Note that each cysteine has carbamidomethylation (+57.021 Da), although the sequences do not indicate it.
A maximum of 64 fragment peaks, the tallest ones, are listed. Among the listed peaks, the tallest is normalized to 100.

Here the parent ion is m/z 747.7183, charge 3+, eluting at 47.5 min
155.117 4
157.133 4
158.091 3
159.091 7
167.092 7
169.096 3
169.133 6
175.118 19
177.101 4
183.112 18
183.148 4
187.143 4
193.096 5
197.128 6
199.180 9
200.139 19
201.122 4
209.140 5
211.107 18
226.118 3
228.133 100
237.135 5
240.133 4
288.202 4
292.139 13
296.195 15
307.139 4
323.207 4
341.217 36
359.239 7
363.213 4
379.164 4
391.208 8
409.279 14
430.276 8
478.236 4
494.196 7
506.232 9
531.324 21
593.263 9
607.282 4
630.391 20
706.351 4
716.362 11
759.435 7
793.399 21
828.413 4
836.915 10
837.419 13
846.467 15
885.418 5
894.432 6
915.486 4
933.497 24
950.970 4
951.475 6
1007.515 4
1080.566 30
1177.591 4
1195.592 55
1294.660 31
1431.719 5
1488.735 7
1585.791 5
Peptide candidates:
- INLIDSPGHVDFSSEVTAALR	0.99
PTMs: none | Theoretical neutral mass: 2240.1437 Da | Precursor mass error: -4.7 ppm | Share of listed intensity explained: 80% | Residues the ladder does not order: I1-N2
Identified fragments: {"y(1) +R": 175.118, "y(2) +L": 288.202, "y(3) +A": 359.239, "y(4) +A": 430.276, "y(5) +T": 531.324, "y(6) +V": 630.391, "y(7) +E": 759.435, "y(8) +S": 846.467, "y(9) +S": 933.497, "y(10) +F": 1080.566, "y(11) +D": 1195.592, "y(12) +V": 1294.660, "y(13) +H": 1431.719, "y(13)++": 716.362, "y(14) +G": 1488.735, "y(15) +P": 1585.791, "y(15)++": 793.399, "y(16)++ +S": 836.915, "y(17)++ +D": 894.432, "y(18)++ +I": 950.970, "y(19)++ +L": 1007.515, "b(2) +IN": 228.133, "b(3) +L": 341.217, "y(1)-NH3": 158.091, "y(9)-H2O": 915.486, "y(11)-H2O": 1177.591, "y(17)-H2O++": 885.418, "b(2)-NH3": 211.107, "b(3)-H2O": 323.207, "a(2)": 200.139, "internal VT-H2O": 183.112, "internal VT": 201.122, "internal HV-CO": 209.140, "internal HV": 237.135, "internal PGH": 292.139, "internal PGHV": 391.208, "internal PGHVD": 506.232, "y(16)++ isotope": 837.419, "y(18)++ isotope": 951.475}

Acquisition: Runs compare knockout and wild-type samples across two acquisition batches. The later batch pairs liver and lung samples from individual knockout and wild-type animals; the earlier batch splits samples into H and L groups. Sample conditions: genotype: wild type. Proteins were cut into peptides with trypsin. Note that fragmentation was by HCD.